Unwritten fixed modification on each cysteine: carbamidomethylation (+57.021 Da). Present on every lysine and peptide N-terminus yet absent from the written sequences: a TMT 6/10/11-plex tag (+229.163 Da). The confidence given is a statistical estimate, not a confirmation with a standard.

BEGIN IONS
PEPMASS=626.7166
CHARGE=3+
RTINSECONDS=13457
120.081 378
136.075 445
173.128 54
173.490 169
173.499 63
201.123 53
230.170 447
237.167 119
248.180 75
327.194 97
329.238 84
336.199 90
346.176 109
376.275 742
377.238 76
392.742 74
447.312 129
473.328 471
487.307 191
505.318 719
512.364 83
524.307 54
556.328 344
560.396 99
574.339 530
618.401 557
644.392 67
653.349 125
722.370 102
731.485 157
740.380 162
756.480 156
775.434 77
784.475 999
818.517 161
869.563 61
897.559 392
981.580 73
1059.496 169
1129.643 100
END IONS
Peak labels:
y1 376.275
y2 505.318
y3 618.401
y4 731.485
y5 818.517
y6 981.580
b1 329.238
b3 487.307
b4 574.339
b6 784.475
b7 897.559
y9-NH3 2+ 644.392
b4-H2O 556.328
b9-H2O 1129.643
a6 756.480
a7 869.563
int. SL-CO 173.128
int. SL 201.123
immonium Y 136.075
cleaved tag 230.170
Ranked matches: {"VSASPLLYSLIEK": "99%"}
Mods: only the fixed ones; Elemental formula: C82[13C]8H150N16[15N]2O24; Calculated mass: 1877.1279 Da; Share of listed intensity explained: 70%; Backbone bonds with an ion: 10 of 12; Measured neutral mass: 1877.128 Da

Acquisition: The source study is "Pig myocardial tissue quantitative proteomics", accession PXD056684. Biological source: Sus scrofa domesticus. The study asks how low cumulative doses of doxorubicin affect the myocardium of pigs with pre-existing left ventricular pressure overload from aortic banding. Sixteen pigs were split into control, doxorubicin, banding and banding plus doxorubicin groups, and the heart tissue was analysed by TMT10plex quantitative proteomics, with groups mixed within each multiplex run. Conditions of this sample: strain: Large White; material: myocardial tissue. The enzyme used for digestion was trypsin. Acquisition details: instrument Orbitrap Fusion, fragmentation HCD.